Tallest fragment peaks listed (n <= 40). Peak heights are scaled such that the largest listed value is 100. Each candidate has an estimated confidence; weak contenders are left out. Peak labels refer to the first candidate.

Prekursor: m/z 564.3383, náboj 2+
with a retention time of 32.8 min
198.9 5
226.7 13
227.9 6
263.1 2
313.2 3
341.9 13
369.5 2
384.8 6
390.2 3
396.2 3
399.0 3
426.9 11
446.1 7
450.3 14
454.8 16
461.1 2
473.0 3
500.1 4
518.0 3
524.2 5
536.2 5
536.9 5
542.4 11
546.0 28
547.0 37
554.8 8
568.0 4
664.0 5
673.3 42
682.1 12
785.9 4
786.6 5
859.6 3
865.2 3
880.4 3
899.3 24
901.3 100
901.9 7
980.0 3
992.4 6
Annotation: y(4) = 446.1, y(6) +IN = 673.3, y(8) +DI = 901.3, b(2) +LI = 226.7, b(3) +D = 341.9, b(4) +I = 454.8, b(5) +I = 568.0, b(6) +N = 682.1, b(8) +PT = 880.4, a(2) = 198.9, a(4) = 426.9
Leading candidate: LIDIINPTTK 99%
Formula: C51H90N12O16; Monoisotopic mass: 1126.6598 Da; Error: +2.0 ppm; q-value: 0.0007; Protein: Small ribosomal subunit protein uS10 (rpsJ, A0A2T5IPA1)

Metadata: The biological source of the sample is Trichococcus patagoniensis. The sample: strain: DSM 18806T; material: cells; treatment: growth at 30 °C; extract: French press lysate, in-gel tryptic digest; fraction: gel slice d. The peptides come from proteins digested with trypsin. The peptide ions were fragmented by CID; the mass spectrometer was LTQ Orbitrap. Fragment tolerance: 0.5 m/z.